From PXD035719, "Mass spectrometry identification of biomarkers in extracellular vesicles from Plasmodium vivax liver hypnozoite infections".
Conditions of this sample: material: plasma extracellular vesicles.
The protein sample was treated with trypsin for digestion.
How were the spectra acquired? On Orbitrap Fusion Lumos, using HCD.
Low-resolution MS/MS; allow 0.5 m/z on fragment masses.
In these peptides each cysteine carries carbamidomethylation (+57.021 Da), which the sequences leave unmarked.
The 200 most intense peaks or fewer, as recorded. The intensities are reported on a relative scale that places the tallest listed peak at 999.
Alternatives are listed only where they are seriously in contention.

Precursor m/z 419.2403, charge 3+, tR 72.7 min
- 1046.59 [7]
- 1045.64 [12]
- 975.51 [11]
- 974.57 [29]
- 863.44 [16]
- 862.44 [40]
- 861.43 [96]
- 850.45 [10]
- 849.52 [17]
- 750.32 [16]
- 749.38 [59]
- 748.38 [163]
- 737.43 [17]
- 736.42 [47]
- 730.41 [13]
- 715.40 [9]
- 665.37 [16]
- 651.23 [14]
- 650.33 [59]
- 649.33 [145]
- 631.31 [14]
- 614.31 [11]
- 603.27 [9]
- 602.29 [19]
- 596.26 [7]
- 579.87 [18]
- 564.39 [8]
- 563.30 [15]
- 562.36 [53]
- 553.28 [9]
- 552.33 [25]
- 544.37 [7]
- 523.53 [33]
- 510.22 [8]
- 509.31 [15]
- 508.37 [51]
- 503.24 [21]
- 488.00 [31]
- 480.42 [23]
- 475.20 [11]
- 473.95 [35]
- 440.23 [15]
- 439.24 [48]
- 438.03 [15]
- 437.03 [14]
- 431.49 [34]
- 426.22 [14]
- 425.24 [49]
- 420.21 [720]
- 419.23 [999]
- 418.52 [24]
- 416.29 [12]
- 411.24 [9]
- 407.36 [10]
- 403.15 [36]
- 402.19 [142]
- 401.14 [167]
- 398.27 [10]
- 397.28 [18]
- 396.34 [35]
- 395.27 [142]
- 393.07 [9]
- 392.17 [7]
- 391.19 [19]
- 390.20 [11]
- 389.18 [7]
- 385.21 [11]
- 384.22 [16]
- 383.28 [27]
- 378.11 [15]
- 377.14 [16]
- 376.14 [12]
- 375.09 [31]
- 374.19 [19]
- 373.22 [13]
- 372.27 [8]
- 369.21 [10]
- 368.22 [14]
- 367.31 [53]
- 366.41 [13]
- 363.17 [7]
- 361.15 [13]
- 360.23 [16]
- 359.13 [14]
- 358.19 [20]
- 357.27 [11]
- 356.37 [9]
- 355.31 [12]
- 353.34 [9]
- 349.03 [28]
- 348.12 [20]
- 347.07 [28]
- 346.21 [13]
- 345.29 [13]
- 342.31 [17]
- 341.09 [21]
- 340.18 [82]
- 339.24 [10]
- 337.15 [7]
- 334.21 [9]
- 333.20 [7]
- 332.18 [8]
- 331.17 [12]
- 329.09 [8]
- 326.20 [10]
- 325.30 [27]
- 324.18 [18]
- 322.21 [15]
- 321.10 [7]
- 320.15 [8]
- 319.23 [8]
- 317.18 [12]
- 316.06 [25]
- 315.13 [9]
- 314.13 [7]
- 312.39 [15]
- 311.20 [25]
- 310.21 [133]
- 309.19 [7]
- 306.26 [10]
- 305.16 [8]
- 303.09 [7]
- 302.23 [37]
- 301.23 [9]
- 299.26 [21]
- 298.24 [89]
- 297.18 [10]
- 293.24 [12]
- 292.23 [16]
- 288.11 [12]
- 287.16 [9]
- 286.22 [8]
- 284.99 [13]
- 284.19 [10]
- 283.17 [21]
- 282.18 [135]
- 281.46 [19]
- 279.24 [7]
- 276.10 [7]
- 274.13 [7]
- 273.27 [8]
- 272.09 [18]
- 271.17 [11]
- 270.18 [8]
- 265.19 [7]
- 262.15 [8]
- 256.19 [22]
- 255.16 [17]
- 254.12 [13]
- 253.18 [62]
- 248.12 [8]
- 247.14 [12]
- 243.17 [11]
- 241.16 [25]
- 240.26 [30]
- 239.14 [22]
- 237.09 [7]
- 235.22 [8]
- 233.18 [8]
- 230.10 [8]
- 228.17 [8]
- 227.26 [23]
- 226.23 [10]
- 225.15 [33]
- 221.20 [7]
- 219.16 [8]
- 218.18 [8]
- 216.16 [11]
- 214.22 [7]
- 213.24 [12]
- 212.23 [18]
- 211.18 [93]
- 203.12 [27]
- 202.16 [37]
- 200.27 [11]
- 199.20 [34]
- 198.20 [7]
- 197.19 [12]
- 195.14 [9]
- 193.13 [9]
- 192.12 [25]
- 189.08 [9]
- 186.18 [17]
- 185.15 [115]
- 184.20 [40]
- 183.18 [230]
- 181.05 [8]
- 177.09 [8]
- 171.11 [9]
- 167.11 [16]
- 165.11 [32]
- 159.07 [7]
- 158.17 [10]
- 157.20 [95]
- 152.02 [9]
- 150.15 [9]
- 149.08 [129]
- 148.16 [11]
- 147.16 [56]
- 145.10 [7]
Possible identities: {"PLALIVSHDYK": "99%"}
Mods: none | Molecular formula: C59H94N14O16 | Precursor mass error: +1.5 ppm | Matched intensity: 27% | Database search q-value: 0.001 | Peptide ends: one end was not made by the enzyme
Fragment assignments:
mz,ion
147.16,y1
183.18,a2
211.18,b2
282.18,b3
310.21,y2
325.30,y5^2
367.31,a4
395.27,b4
396.34,b4 isotope
425.24,y3
426.22,y3 isotope
431.49,y7^2
473.95,b9^2
488.00,y8^2
508.37,b5
509.31,b5 isotope
523.53,y9^2
562.36,y4
563.30,y4 isotope
649.33,y5
650.33,y5 isotope
748.38,y6
749.38,y6 isotope
861.43,y7
862.44,y7 isotope
974.57,y8
975.51,y8 isotope
1045.64,y9
1046.59,y9 isotope